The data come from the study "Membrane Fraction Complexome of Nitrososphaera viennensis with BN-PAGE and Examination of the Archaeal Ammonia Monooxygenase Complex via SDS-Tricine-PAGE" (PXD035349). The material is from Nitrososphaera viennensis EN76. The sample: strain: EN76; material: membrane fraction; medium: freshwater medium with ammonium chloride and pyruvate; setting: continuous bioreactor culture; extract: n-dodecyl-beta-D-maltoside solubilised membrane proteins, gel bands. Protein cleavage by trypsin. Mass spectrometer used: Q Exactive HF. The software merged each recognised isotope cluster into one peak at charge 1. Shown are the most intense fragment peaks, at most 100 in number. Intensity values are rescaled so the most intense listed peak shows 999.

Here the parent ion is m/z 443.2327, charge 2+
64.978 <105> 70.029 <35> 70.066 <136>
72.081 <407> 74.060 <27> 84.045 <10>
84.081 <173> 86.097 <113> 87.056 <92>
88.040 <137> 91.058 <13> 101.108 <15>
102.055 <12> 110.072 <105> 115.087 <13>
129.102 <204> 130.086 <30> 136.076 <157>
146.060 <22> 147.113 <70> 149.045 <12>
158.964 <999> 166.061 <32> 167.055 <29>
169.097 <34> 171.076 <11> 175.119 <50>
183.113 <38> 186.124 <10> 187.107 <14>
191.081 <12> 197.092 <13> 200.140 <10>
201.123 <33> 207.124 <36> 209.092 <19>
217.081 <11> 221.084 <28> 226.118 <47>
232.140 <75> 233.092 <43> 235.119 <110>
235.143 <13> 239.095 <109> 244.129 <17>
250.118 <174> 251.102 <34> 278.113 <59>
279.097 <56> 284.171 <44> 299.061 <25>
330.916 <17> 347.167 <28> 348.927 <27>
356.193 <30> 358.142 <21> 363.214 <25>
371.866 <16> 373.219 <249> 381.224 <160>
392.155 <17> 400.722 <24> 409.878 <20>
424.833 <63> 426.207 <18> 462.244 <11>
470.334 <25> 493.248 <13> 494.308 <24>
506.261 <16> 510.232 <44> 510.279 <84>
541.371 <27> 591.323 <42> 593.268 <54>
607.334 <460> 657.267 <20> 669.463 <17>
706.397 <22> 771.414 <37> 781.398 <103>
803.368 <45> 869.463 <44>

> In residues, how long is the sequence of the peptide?
Residues: 7.

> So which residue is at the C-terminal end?
K, that is, lysine.

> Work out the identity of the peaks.
70.066 is Imm-P; 84.081 is Imm-K-NH3; 86.097 is Imm-L/I; 87.056 is a1; 101.108 is Imm-K; 110.072 is Imm-H; 129.102 is y1-H2O; 130.086 is y1-NH3; 136.076 is Imm-Y; 147.113 is y1; 250.118 is a2; 278.113 is b2; 284.171 is y2; 363.214 is y3-H2O; 381.224 is y3; 392.155 is b3; 462.244 is internal NLPH; 494.308 is y4; 591.323 is y5-NH3; 771.414 is y6

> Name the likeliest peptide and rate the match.
#1 NYNLPHK - 99%

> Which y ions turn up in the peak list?
y1, y2, y3, y4 and y6.